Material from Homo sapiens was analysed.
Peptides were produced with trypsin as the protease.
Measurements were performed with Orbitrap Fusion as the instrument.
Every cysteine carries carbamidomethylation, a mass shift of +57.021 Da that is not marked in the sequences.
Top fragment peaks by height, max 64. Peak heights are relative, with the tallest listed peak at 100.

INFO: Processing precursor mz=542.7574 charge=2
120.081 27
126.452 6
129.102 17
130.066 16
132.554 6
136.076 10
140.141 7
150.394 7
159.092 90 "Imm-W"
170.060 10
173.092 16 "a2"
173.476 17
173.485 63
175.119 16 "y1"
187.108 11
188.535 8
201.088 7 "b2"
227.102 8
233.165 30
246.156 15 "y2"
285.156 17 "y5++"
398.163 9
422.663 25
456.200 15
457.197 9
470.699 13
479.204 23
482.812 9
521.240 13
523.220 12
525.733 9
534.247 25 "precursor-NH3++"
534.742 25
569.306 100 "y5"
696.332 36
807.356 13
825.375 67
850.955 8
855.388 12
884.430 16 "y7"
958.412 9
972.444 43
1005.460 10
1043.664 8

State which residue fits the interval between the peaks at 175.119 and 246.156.
gap=71.037; residue=alanine (A); residue mass=71.037

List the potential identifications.
AEWEPPEAR
ID confidence: probable, 95%

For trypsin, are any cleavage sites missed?
Count: 0.

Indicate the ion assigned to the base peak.
The ion at m/z 569.306 is y5, corresponding to the last 5 residues (PPEAR), charge 1+.